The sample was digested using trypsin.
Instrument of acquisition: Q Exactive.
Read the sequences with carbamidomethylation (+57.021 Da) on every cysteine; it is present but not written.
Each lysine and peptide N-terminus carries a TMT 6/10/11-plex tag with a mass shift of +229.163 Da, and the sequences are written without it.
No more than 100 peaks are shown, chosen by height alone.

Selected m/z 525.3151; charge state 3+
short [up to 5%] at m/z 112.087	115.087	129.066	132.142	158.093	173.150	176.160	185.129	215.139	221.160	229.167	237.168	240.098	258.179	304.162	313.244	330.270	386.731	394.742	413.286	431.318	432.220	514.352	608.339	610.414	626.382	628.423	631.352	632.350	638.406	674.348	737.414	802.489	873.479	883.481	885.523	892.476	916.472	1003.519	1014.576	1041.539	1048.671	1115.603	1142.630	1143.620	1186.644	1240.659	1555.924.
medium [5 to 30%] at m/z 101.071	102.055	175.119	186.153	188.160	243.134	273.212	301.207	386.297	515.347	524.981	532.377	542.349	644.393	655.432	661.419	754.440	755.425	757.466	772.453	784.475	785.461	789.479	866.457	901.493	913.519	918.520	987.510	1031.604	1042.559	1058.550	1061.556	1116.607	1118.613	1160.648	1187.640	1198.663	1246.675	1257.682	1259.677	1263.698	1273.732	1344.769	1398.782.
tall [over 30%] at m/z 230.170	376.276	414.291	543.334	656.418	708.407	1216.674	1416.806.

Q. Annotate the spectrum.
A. y1 +K = 376.276, y2 +R = 532.377, y3 +E = 661.419, y4 +Q = 789.479, y5 +E = 918.520, y6 +L = 1031.604, y7 +E = 1160.648, y8 +L = 1273.732, b1 +A = 301.207, b2 +L = 414.291, b3 +E = 543.334, b4 +L = 656.418, b5 +E = 785.461, b6 +Q = 913.519, b7 +E = 1042.559, b8 +R = 1198.663, y2-NH3²⁺ = 258.179, y3-NH3 = 644.393, y4-NH3 = 772.453, y4-NH3²⁺ = 386.731, y5-NH3 = 901.493, y6-NH3 = 1014.576, y7-H2O = 1142.630, y7-NH3 = 1143.620, b4-H2O = 638.406, a1 = 273.212, a2 = 386.297, a4 = 628.423, a5 = 757.466, a6 = 885.523, internal LE-CO = 215.139, internal LE = 243.134, imm Q = 101.071, imm E = 102.055, imm R-NH3 = 112.087, tag ion = 230.170

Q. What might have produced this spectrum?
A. ALELEQERK
Estimated probability: 0.99
Runners-up: none